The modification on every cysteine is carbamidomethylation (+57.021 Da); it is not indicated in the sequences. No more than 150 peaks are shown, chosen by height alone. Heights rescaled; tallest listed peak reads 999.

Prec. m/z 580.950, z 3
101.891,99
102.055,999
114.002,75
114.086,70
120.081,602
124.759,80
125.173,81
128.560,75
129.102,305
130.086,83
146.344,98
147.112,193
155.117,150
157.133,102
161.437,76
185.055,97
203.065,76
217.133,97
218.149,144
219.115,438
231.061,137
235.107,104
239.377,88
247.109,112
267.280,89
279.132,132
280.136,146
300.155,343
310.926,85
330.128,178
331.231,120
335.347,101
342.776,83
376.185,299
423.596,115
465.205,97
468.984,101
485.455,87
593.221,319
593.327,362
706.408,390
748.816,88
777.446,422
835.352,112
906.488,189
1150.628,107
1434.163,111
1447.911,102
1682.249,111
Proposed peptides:
- M[Oxidation]VGSDSLEEAIDFLAK, very high
Mods: oxidation on M1 | Formula: C75H121N17O28S | Explained intensity: 67% | Bonds covered: 9 of 15 | Protein: Carboxypeptidase Q (Bm9816, A0A1U7F0Y6) | Protein positions: 63-78 | Stretches of unproven order: M1-V2, G3-S6, L7-E8, D12-F13
Peak labels: [(102.06, "Imm-E"), (120.08, "Imm-F"), (129.10, "y1-H2O"), (130.09, "y1-NH3"), (147.11, "y1"), (185.06, "SD-H2O internal"), (203.07, "SD internal"), (218.15, "y2"), (219.12, "a2"), (247.11, "b2"), (300.16, "AID internal"), (330.13, "EEA internal"), (331.23, "y3"), (376.19, "IDF internal"), (593.22, "b6"), (593.33, "y5"), (706.41, "y6"), (777.45, "y7"), (835.35, "b8"), (906.49, "y8")]

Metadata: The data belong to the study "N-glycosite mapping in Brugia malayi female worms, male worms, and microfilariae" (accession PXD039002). The sample was taken from Brugia malayi. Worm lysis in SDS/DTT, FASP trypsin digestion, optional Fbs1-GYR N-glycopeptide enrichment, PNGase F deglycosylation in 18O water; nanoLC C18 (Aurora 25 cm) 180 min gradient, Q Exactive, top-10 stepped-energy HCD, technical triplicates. Conditions of this sample: material: whole worms; time: adult female; treatment: PNGase F deglycosylation in 18O water; extract: total tryptic peptides (no enrichment). Proteins were cut into peptides with trypsin. Mass spectrometer: Q Exactive. Fragmentation method: HCD.